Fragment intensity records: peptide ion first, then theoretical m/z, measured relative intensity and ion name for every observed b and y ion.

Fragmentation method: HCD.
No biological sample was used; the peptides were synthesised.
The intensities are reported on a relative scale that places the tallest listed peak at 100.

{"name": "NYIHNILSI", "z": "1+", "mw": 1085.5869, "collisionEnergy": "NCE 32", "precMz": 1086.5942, "msms": [[278.114, 26.0, "b2"], [391.198, 29.0, "b3"], [528.257, 60.0, "b4"], [642.299, 100.0, "b5"], [696.404, 29.0, "y6"], [755.383, 82.0, "b6"], [868.468, 25.0, "b7"], [955.500, 8.0, "b8"]]}

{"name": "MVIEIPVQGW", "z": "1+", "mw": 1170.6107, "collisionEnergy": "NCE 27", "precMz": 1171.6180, "msms": [[205.097, 2.0, "y1"], [231.116, 4.0, "b2"], [344.200, 6.0, "b3"], [390.177, 12.0, "y3"], [473.243, 35.0, "b4"], [586.298, 100.0, "y5"], [683.380, 2.0, "b6"], [699.382, 8.0, "y6"], [782.448, 2.0, "b7"], [910.507, 3.0, "b8"], [967.528, 2.0, "b9"]]}

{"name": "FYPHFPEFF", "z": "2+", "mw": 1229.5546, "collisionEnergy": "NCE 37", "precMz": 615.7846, "msms": [[166.086, 100.0, "y1"], [311.139, 15.0, "b2"], [313.155, 38.0, "y2"], [408.192, 3.0, "b3"], [442.197, 2.0, "y3"], [539.250, 24.0, "y4"], [545.251, 28.0, "b4"], [686.318, 15.0, "y5"], [692.319, 28.0, "b5"], [789.372, 3.0, "b6"], [823.377, 3.0, "y6"], [918.414, 13.0, "b7"], [920.430, 9.0, "y7"]]}

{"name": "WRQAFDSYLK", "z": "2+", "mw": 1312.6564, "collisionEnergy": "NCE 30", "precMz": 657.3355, "msms": [[147.113, 64.3, "y1"], [260.197, 42.8, "y2"], [446.209, 7.1, "b7^2"], [510.292, 50.0, "y4"], [804.379, 71.4, "b6"], [891.411, 42.8, "b7"], [971.483, 7.1, "y8"], [1054.474, 100.0, "b8"], [1167.558, 64.3, "b9"]]}

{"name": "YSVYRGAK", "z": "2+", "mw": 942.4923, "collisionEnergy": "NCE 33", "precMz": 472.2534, "msms": [[147.113, 21.0, "y1"], [218.150, 2.0, "y2"], [251.103, 17.0, "b2"], [275.171, 5.0, "y3"], [297.672, 1.0, "y5^2"], [347.206, 9.0, "y6^2"], [390.722, 16.0, "y7^2"], [431.272, 5.0, "y4"], [594.336, 45.0, "y5"], [669.336, 2.0, "b5"], [693.404, 59.0, "y6"], [726.357, 3.0, "b6"], [780.436, 100.0, "y7"], [797.394, 6.0, "b7"]]}

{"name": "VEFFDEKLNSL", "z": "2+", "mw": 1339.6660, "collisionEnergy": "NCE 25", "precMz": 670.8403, "msms": [[132.102, 4.0, "y1"], [219.134, 17.0, "y2"], [229.118, 100.0, "b2"], [333.177, 3.0, "y3"], [376.187, 27.0, "b3"], [446.261, 1.0, "y4"], [483.251, 2.0, "y8^2"], [523.255, 4.0, "b4"], [556.785, 25.0, "y9^2"], [561.777, 4.0, "b9^2"], [574.356, 8.0, "y5"], [605.293, 6.0, "b10^2"], [621.306, 3.0, "y10^2"], [638.282, 4.0, "b5"], [703.398, 12.0, "y6"], [767.325, 4.0, "b6"], [818.425, 46.0, "y7"], [895.420, 3.0, "b7"], [965.494, 50.0, "y8"], [1008.504, 8.0, "b8"], [1112.562, 86.0, "y9"], [1122.547, 10.0, "b9"], [1209.579, 4.0, "b10"], [1241.605, 7.0, "y10"]]}

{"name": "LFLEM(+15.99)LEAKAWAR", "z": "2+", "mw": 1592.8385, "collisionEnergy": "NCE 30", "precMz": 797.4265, "msms": [[175.119, 22.2, "y1"], [246.156, 14.8, "y2"], [261.160, 100.0, "b2"], [374.244, 22.2, "b3"], [432.235, 22.2, "y3"], [503.272, 62.9, "y4"], [546.287, 29.6, "y9^2"], [610.808, 37.0, "y10^2"], [631.367, 40.7, "y5"], [650.322, 14.8, "b5"], [667.350, 100.0, "y11^2"], [702.405, 59.3, "y6"], [740.884, 40.7, "y12^2"], [763.406, 7.4, "b6"], [831.447, 74.1, "y7"], [892.448, 3.7, "b7"], [944.531, 62.9, "y8"], [963.486, 3.7, "b8"], [1091.567, 37.0, "y9"], [1162.618, 7.4, "b10"], [1220.609, 37.0, "y10"], [1333.693, 18.5, "y11"]]}